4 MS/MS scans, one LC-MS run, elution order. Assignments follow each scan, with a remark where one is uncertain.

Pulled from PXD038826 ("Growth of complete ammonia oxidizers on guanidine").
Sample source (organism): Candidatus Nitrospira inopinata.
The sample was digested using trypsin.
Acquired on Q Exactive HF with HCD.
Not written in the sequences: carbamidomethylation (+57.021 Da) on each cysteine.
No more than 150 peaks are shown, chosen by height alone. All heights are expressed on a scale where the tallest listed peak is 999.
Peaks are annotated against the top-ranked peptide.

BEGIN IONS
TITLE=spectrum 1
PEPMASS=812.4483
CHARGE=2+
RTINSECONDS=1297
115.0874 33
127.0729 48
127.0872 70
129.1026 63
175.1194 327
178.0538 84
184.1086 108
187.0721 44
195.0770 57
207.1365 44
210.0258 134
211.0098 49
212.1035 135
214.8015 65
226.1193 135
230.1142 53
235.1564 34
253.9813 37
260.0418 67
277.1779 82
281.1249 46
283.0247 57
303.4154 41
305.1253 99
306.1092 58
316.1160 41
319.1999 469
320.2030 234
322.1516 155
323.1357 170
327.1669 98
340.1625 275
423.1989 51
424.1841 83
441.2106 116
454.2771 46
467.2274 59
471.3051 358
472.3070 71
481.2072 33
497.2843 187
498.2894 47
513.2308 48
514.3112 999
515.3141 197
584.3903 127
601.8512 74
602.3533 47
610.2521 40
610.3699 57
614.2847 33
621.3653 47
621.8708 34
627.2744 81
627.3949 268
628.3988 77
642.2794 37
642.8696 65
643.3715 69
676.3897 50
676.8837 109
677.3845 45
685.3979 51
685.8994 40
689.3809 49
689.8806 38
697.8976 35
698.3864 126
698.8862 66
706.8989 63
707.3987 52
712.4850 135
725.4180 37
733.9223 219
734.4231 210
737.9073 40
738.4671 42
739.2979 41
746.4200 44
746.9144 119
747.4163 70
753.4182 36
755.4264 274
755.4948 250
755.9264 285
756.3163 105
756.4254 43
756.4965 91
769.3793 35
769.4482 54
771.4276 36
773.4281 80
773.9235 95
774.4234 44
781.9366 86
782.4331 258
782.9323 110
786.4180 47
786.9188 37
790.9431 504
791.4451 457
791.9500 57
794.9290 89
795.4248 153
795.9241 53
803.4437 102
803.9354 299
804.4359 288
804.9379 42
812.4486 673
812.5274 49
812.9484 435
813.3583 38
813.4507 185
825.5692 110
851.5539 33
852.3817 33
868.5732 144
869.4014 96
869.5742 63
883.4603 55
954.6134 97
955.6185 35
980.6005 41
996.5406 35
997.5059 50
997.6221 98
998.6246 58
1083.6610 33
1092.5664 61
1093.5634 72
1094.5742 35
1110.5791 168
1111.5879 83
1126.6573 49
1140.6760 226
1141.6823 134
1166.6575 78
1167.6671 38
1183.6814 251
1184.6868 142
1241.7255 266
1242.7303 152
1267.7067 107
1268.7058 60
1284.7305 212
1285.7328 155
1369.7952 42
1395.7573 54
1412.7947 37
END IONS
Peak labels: y1 175.1194 | a2 184.1086 | int. GE 187.0721 | b2-NH3 195.0770 | b2 212.1035 | int. PQ 226.1193 | int. QT 230.1142 | int. GEE 316.1160 | b3-H2O 322.1516 | b3-NH3 323.1357 | int. PQT 327.1669 | b3 340.1625 | b4-H2O 423.1989 | b4-NH3 424.1841 | b4 441.2106 | b5-NH3 481.2072 | y4-NH3 497.2843 | y4-NH3 M+1 498.2894 | int. PQTGE 513.2308 | y4 514.3112 | y4 M+1 515.3141 | b6-NH3 610.2521 | y5-NH3 610.3699 | b6 627.2744 | y5 627.3949 | y5 M+1 628.3988 | int. PQTGEE 642.2794 | y11²⁺ 642.8696 | y11²⁺ M+1 643.3715 | y12-H2O²⁺ 697.8976 | y12-NH3²⁺ 698.3864 | y12-NH3²⁺ M+1 698.8862 | y12²⁺ 706.8989 | y12²⁺ M+1 707.3987 | y6-NH3 738.4671 | b7-NH3 739.2979 | y13-H2O²⁺ 746.4200 | y13-NH3²⁺ 746.9144 | y13-NH3²⁺ M+1 747.4163 | y13²⁺ 755.4264 | y6 755.4948 | y13²⁺ M+1 755.9264 | b7 756.3163 | y13²⁺ M+2 756.4254 | parent-H2O²⁺ 803.4437 | parent-NH3²⁺ 803.9354 | parent-NH3²⁺ M+1 804.4359 | parent-NH3²⁺ M+2 804.9379 | parent²⁺ 812.4486 | parent²⁺ M+1 812.9484 | parent²⁺ M+2 813.4507 | y7-NH3 851.5539 | b8-NH3 852.3817 | y7 868.5732 | b8 869.4014 | y7 M+1 869.5742 | y8-NH3 980.6005 | b9 997.5059 | y8 997.6221 | y8 M+1 998.6246 | b10-H2O 1092.5664 | b10-NH3 1093.5634 | b10-NH3 M+1 1094.5742 | b10 1110.5791 | b10 M+1 1111.5879 | y9 1126.6573 | y10-NH3 1166.6575 | y10-NH3 M+1 1167.6671 | y10 1183.6814 | y10 M+1 1184.6868 | y11-NH3 1267.7067 | y11-NH3 M+1 1268.7058 | y11 1284.7305 | y11 M+1 1285.7328 | y12-NH3 1395.7573 | y12 1412.7947
Likeliest peptide: NPQTGEEIKIPAK[+43.0058]R (highly likely)
Monoisotopic mass: 1622.8740 Da
Bond coverage: 11 of 13
Protein match: Viral histone-like protein (hup, A0A0S4KRD7)
Protein positions: 64-77
Neutral mass: 1622.882 Da
Stretches of unproven order: P11-K13

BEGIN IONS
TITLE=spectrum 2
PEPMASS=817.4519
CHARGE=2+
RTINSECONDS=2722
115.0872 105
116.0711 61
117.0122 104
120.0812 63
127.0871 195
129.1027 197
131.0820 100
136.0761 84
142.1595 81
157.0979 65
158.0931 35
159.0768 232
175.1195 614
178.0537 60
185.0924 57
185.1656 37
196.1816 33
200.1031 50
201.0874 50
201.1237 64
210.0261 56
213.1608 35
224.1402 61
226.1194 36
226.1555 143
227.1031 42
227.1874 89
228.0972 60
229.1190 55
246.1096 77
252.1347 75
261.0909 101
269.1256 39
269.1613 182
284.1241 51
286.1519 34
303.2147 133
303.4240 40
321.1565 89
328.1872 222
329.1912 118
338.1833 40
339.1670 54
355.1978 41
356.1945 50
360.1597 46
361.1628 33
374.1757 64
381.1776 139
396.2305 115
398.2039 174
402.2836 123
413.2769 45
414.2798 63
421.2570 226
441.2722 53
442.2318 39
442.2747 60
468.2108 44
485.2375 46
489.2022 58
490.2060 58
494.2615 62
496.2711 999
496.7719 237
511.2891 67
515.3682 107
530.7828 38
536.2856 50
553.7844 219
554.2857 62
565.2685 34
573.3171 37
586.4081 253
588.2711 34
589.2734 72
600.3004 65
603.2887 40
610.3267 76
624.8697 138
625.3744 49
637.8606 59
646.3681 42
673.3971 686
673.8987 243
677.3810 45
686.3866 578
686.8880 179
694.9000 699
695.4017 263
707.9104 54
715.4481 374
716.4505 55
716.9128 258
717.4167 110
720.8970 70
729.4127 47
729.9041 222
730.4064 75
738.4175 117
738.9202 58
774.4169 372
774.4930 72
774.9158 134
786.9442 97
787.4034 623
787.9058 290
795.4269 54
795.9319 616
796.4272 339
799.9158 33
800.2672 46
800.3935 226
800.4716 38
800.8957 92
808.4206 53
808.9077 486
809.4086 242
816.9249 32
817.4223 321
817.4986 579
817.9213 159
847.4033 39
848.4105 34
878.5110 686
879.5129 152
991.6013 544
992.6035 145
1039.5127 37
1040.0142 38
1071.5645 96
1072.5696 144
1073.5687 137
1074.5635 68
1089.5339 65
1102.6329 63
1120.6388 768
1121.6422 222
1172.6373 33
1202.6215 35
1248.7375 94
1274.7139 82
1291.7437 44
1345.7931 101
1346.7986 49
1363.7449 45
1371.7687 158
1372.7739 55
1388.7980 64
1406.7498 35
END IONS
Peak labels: a2 131.0820 | imm. Y 136.0761 | y1-NH3 158.0931 | b2 159.0768 | y1 175.1195 | b3-H2O 228.0972 | b3 246.1096 | y2 303.2147 | int. SPK[+43.0058]-H2O 338.1833 | int. SPK[+43.0058] 356.1945 | int. PK[+43.0058]E 398.2039 | y3 402.2836 | int. SPK[+43.0058]E 485.2375 | int. PK[+43.0058]EL 511.2891 | y4 515.3682 | y5 586.4081 | y10-NH3²⁺ 637.8606 | y10²⁺ 646.3681 | y11-NH3²⁺ 686.3866 | y11-NH3²⁺ M+1 686.8880 | y11²⁺ 694.9000 | y11²⁺ M+1 695.4017 | y6 715.4481 | y6 M+1 716.4505 | y12-H2O²⁺ 729.4127 | y12-NH3²⁺ 729.9041 | y12-NH3²⁺ M+1 730.4064 | y12²⁺ 738.4175 | y12²⁺ M+1 738.9202 | y7 878.5110 | y7 M+1 879.5129 | y8 991.6013 | y8 M+1 992.6035 | y9-H2O 1102.6329 | y9 1120.6388 | y9 M+1 1121.6422 | y10-NH3 1274.7139 | y10 1291.7437 | y11-NH3 1371.7687 | y11-NH3 M+1 1372.7739 | y11 1388.7980
Likeliest peptide: SASPK[+43.0058]ELYEALVKR (highly likely)
Monoisotopic mass: 1632.8835 Da
Bond coverage: 12 of 13
Protein match: Hydroxylamine dehydrogenase (hao, A0A0S4KTM8)
Protein positions: 42-55
Neutral mass: 1632.889 Da
Stretches of unproven order: S1-A2

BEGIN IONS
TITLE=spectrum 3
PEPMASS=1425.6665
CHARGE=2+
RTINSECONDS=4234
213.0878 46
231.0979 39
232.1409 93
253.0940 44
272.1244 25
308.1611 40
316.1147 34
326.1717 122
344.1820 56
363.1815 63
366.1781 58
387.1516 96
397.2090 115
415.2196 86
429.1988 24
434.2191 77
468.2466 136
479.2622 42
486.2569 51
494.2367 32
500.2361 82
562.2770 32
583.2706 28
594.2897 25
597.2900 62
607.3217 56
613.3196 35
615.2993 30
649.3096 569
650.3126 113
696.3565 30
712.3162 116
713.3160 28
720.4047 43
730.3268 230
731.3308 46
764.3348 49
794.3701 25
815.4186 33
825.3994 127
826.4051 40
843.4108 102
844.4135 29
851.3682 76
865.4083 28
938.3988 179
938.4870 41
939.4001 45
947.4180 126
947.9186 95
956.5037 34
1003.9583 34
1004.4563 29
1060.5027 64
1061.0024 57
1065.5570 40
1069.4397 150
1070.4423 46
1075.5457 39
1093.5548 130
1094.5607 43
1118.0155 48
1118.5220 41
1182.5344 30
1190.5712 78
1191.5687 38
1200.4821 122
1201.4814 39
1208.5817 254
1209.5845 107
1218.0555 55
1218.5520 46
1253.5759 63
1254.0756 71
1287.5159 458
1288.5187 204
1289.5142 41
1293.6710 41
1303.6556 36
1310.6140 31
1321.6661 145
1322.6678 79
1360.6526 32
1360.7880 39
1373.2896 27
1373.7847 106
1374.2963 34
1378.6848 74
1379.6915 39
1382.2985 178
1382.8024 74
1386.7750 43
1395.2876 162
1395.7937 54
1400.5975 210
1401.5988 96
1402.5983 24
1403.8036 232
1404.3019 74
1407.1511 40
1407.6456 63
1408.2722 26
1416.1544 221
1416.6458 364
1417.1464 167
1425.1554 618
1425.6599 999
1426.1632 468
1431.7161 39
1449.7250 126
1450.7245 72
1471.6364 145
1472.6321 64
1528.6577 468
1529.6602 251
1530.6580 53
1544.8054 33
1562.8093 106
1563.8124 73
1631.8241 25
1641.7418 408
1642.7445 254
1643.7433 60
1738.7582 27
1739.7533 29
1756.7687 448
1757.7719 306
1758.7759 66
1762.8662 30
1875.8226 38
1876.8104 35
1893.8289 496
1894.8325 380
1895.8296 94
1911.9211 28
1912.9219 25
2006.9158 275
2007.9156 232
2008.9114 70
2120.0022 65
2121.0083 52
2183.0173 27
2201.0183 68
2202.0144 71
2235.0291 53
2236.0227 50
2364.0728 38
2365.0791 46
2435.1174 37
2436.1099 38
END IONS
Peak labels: b2-H2O 213.0878 | b2 231.0979 | y2 232.1409 | int. HD 253.0940 | int. AAE 272.1244 | int. AED 316.1147 | b3-H2O 326.1717 | b3 344.1820 | y3 363.1815 | int. LHD 366.1781 | int. AAED 387.1516 | b4-H2O 397.2090 | b4 415.2196 | int. AEDI 429.1988 | y4 434.2191 | b5-H2O 468.2466 | int. DILH 479.2622 | b5 486.2569 | y5 562.2770 | b6-H2O 597.2900 | b6 615.2993 | y6 649.3096 | y6 M+1 650.3126 | b7-H2O 712.3162 | b7-H2O M+1 713.3160 | b7 730.3268 | b7 M+1 731.3308 | y7 764.3348 | a8 815.4186 | b8-H2O 825.3994 | b8-H2O M+1 826.4051 | b8 843.4108 | b8 M+1 844.4135 | y8 851.3682 | y9 938.3988 | b9-H2O 938.4870 | y9 M+1 939.4001 | y18²⁺ 947.4180 | y18²⁺ M+1 947.9186 | b9 956.5037 | y19²⁺ 1003.9583 | y19²⁺ M+1 1004.4563 | y20²⁺ 1060.5027 | y20²⁺ M+1 1061.0024 | a10 1065.5570 | y10 1069.4397 | y10 M+1 1070.4423 | b10-H2O 1075.5457 | b10 1093.5548 | b10 M+1 1094.5607 | y21²⁺ 1118.0155 | y21²⁺ M+1 1118.5220 | y22²⁺ 1182.5344 | b11-H2O 1190.5712 | b11-H2O M+1 1191.5687 | y11 1200.4821 | y11 M+1 1201.4814 | b11 1208.5817 | b11 M+1 1209.5845 | y23²⁺ 1218.0555 | y23²⁺ M+1 1218.5520 | y24²⁺ 1253.5759 | y24²⁺ M+1 1254.0756 | y12 1287.5159 | y12 M+1 1288.5187 | y12 M+2 1289.5142 | a12 1293.6710 | b12-H2O 1303.6556 | b12 1321.6661 | b12 M+1 1322.6678 | y26²⁺ 1360.6526 | b13 1378.6848 | b13 M+1 1379.6915 | y13 1400.5975 | y13 M+1 1401.5988 | y13 M+2 1402.5983 | parent-H2O²⁺ 1416.1544 | parent-H2O²⁺ M+1 1416.6458 | parent-H2O²⁺ M+2 1417.1464 | parent²⁺ 1425.1554 | parent²⁺ M+1 1425.6599 | parent²⁺ M+2 1426.1632 | b14-H2O 1431.7161 | b14 1449.7250 | b14 M+1 1450.7245 | y14 1471.6364 | y14 M+1 1472.6321 | y15 1528.6577 | y15 M+1 1529.6602 | y15 M+2 1530.6580 | b15-H2O 1544.8054 | b15 1562.8093 | b15 M+1 1563.8124 | b16-H2O 1631.8241 | y16 1641.7418 | y16 M+1 1642.7445 | y16 M+2 1643.7433 | y17-H2O 1738.7582 | y17-H2O M+1 1739.7533 | y17 1756.7687 | y17 M+1 1757.7719 | y17 M+2 1758.7759 | b17-H2O 1762.8662 | y18-H2O 1875.8226 | y18-H2O M+1 1876.8104 | y18 1893.8289 | y18 M+1 1894.8325 | y18 M+2 1895.8296 | b18 1911.9211 | b18 M+1 1912.9219 | y19 2006.9158 | y19 M+1 2007.9156 | y19 M+2 2008.9114 | y20 2120.0022 | y20 M+1 2121.0083 | b21-H2O 2183.0173 | b21 2201.0183 | b21 M+1 2202.0144 | y21 2235.0291 | y21 M+1 2236.0227 | y22 2364.0728 | y22 M+1 2365.0791 | y23 2435.1174 | y23 M+1 2436.1099
Likeliest peptide: ETIAAEDILHDLGAISMMSSDSQAMGR via the M+1 peak (almost certain)
Monoisotopic mass: 2848.3041 Da
Bond coverage: 25 of 26
Protein match: Urease subunit alpha (ureC, A0A0S4KV95)
Protein positions: 343-369
Neutral mass: 2849.318 Da (M+1 peak)
Stretches of unproven order: G26-R27

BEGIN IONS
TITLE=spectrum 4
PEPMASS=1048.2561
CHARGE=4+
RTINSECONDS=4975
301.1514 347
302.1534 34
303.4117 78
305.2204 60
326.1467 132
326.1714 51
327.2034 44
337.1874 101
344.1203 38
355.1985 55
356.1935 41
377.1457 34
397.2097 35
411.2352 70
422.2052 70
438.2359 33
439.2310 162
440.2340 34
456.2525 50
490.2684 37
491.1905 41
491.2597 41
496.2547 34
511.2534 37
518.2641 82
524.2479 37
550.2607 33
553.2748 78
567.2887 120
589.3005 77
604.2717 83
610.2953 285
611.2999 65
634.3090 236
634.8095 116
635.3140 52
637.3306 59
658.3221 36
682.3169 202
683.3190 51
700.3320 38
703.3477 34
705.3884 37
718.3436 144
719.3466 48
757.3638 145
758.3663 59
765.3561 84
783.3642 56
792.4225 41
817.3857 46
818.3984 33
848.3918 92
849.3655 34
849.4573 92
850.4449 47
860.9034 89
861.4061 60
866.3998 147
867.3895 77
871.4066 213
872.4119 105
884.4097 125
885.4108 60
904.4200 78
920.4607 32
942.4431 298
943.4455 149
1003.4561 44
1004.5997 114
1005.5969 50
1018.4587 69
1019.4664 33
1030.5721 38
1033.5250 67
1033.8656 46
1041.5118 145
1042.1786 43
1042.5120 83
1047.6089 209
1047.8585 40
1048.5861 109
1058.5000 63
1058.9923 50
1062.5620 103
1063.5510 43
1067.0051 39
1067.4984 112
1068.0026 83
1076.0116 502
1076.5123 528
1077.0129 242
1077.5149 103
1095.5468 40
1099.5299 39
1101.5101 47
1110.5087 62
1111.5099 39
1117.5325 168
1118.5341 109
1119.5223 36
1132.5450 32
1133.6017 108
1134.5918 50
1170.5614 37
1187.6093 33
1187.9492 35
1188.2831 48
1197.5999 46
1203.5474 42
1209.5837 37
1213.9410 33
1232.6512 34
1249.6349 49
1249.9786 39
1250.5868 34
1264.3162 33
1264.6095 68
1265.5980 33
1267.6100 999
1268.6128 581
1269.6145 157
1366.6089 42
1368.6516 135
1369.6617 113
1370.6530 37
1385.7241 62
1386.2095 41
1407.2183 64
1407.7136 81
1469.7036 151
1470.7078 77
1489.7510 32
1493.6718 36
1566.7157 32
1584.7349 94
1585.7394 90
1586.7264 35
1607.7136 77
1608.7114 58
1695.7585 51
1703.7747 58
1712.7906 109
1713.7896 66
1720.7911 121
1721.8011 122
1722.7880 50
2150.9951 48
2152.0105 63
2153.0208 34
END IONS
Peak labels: y5 491.2597 | a5 496.2547 | b5 524.2479 | y13²⁺ 567.2887 | y7 705.3884 | y8 792.4225 | y9 849.4573 | y12 1062.5620 | y13 1133.6017 | y24²⁺ 1197.5999 | y14 1232.6512
Likeliest peptide: GN[+0.9840]LTHWAAYSITGYQMDFDNQIITQSVAGGVGSTLTSAGR via the M+1 peak (less likely); GNLTHWAAYSITGYQ[+0.9840]MDFDNQIITQSVAGGVGSTLTSAGR via the M+1 peak (less likely); GNLTHWAAYSITGYQMDFDN[+0.9840]QIITQSVAGGVGSTLTSAGR via the M+1 peak (less likely); GNLTHWAAYSITGYQMDFDNQIITQSVAGGVGSTLTSAGR via the M+2 peak (less likely)
The extra dalton could be deamidation or an isotope peak.
Neutral mass: 4188.995 Da (M+1 peak)